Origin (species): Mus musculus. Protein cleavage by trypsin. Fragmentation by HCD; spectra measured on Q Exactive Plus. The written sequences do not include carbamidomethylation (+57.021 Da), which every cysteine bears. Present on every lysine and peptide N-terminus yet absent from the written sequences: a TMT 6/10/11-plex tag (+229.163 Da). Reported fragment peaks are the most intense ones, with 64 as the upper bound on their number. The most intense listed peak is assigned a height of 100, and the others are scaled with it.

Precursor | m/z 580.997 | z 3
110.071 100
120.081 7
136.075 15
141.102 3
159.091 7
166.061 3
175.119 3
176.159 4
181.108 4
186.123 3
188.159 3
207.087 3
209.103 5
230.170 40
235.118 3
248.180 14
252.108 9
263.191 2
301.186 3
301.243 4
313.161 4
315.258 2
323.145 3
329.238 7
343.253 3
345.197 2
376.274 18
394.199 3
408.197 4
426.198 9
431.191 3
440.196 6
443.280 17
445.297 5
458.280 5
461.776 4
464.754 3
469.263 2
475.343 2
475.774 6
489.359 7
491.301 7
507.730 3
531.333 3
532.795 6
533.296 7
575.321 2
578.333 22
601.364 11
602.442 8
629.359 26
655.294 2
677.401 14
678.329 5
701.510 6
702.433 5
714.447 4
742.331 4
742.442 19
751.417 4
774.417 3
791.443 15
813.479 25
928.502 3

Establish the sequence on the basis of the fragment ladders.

Precursor (3+) at m/z 580.997: neutral mass 1739.969 Da.

Stepping through the y ions from the C-terminus, beginning from water plus a proton (19.018):
y2 491.301: +472.283 = possibly D + K(+229.16) (order not shown)
y3 578.333: +87.032 = S
y4 677.401: +99.068 = V
y5 791.443: +114.042 = N
y6 928.502: +137.059 = H
Step from the last y ion to MH+: 812.47 = a stretch of undetermined residues

For the b series, read from the N-terminus and start from a proton (1.007):
b1 329.238: +328.231 = V with the terminal +229.16
b2 443.280: +114.042 = N
b3 629.359: +186.079 = W
b4 742.442: +113.083 = L/I
b5 813.479: +71.037 = A

From these steps alone: VNWLAHNVS[gap 472.283]. Read L as L or I.

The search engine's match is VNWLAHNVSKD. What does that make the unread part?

- K(tmt)D: calculated 472.285, observed 472.283
Peptide mass: 1739.972 Da (calculated).

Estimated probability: 99%
Peaks accounted for: 491.301 = y(2) +KD; 578.333 = y(3) +S; 677.401 = y(4) +V; 791.443 = y(5) +N; 928.502 = y(6) +H; 464.754 = y(6)++; 329.238 = b(1) +V; 443.280 = b(2) +N; 629.359 = b(3) +W; 742.442 = b(4) +L; 813.479 = b(5) +A; 475.774 = b(6)++ +H; 532.795 = b(7)++ +N; 774.417 = y(5)-NH3; 301.243 = a(1); 601.364 = a(3); 714.447 = a(4); 575.321 = prec-NH3+++; 181.108 = int(AH-CO); 209.103 = int(AH); 252.108 = int(HN); 323.145 = int(AHN); 445.297 = int(SK); 110.071 = imm(H); 159.091 = imm(W); 230.170 = cleaved tag; 533.296 = b(7)++ 13C